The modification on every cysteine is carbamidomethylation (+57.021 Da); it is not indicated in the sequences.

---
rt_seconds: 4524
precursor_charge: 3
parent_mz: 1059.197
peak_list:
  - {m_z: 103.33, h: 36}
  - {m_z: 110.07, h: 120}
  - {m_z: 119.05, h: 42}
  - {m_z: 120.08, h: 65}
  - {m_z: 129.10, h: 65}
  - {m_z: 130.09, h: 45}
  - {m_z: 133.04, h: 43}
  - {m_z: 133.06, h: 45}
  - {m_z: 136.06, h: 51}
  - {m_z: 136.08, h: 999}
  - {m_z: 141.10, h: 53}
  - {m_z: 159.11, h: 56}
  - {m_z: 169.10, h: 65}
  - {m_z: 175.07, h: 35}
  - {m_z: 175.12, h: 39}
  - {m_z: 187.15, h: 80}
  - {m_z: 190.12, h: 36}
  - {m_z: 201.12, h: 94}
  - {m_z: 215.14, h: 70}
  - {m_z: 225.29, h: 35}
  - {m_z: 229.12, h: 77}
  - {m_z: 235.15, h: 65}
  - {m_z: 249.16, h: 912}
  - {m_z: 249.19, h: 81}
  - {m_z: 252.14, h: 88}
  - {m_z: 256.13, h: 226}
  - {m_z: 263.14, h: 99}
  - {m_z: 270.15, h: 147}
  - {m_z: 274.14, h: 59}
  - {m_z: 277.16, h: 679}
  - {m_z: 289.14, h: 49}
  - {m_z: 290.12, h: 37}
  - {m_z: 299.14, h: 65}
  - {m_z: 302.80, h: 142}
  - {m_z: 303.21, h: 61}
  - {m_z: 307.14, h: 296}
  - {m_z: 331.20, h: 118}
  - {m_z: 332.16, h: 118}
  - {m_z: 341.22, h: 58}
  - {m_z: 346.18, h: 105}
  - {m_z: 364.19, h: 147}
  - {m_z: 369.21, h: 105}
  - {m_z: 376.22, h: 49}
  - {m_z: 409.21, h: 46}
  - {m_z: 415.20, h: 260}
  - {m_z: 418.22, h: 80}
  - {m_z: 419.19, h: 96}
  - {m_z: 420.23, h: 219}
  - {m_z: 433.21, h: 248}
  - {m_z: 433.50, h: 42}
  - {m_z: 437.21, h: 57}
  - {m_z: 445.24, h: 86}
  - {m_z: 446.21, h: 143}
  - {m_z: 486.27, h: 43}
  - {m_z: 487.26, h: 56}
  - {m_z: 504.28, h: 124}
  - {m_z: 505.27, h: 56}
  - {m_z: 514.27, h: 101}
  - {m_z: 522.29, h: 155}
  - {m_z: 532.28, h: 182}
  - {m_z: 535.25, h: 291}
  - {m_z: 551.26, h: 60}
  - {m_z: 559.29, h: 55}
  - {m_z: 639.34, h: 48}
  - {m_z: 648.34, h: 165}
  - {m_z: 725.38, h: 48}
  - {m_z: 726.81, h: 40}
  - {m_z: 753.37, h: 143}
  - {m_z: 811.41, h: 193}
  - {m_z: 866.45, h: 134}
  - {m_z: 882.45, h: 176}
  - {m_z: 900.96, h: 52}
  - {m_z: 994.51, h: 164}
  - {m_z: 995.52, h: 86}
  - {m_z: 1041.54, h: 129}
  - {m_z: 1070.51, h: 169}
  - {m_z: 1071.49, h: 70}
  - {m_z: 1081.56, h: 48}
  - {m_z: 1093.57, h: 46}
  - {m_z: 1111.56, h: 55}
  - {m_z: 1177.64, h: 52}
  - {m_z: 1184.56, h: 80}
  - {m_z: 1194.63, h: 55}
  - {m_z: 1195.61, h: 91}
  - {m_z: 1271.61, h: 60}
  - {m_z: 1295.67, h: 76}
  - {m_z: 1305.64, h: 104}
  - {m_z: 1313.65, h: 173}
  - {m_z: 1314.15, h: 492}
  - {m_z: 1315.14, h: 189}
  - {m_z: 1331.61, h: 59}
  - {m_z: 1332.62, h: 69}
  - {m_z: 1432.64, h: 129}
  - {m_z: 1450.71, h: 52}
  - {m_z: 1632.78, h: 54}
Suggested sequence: YLSSVPSNFIGHLQSLTFNGMAYIDLCK (99%)
Modifications: only the fixed ones
Elemental formula: C144H219N35O42S2
Monoisotopic mass: 3174.5518 Da
Intensity explained: 61%
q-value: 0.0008
Observed mass: 3174.569 Da
Peak identities:
136.08  immonium Y
249.16  a2
277.16  b2
1314.15  y23++ M+1
307.14  y2
535.25  y4
433.21  b4-H2O
256.13  int. SSV-H2O
420.23  y3
811.41  y6
532.28  b5-H2O
882.45  y7
1313.65  y23++
1070.51  y9
648.34  y5
364.19  b3
446.21  int. PSNF
1432.64  y12
110.07  immonium H
346.18  b3-H2O
201.12  int. LS
1184.56  y10
187.15  int. LT-CO
229.12  int. ID
215.14  int. LT
1332.62  y11 M+1
120.08  immonium F
129.10  y1-H2O
299.14  int. PSN
1331.61  y11
274.14  int. SSV
559.29  int. PSNFI
1632.78  y14
289.14  y2-H2O
130.09  y1-NH3
133.04  immonium C(cam)
290.12  y2-NH3
175.07  int. SS

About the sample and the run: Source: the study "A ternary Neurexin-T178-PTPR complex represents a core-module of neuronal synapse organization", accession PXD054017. Species listed for the study: Mus musculus and Rattus norvegicus. Protease for the digest: trypsin. Spectra were acquired by HCD fragmentation.